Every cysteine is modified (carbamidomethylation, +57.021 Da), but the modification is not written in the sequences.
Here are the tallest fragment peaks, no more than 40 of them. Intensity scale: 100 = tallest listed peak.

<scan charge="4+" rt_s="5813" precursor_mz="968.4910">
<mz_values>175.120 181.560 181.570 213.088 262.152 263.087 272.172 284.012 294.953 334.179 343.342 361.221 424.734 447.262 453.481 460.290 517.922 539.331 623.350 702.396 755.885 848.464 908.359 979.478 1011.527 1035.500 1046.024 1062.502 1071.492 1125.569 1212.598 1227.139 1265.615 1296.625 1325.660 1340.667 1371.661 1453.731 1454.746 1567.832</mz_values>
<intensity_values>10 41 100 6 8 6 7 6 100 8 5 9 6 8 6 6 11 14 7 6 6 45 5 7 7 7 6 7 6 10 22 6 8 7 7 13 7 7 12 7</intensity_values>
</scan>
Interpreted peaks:
* 848.464 = y7+
* 1212.598 = y10+
* 1340.667 = y11+
* 1454.746 = y12+ isotope
* 1125.569 = y9+
* 175.120 = y1+
* 361.221 = y3+
* 262.152 = y2+
* 447.262 = int YK(ac)L
* 1011.527 = y8+
* 1453.731 = y12+
* 623.350 = y5+
* 424.734 = y7++
* 1071.492 = b9+
* 460.290 = y4+
Best candidate: EQEANK(ac)DLTSPDAQAAFYK(ac)LLLQSNYPQYVVSR (long shot)

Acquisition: The analysed material came from Saccharomyces cerevisiae. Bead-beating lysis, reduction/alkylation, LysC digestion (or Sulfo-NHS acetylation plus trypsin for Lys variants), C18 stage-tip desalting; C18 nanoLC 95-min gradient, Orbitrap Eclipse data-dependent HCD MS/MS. The sample: material: cells; medium: medium lacking leucine and uracil. Digestion was done with trypsin. The mass spectrometer used was Orbitrap Eclipse, with HCD as the fragmentation method.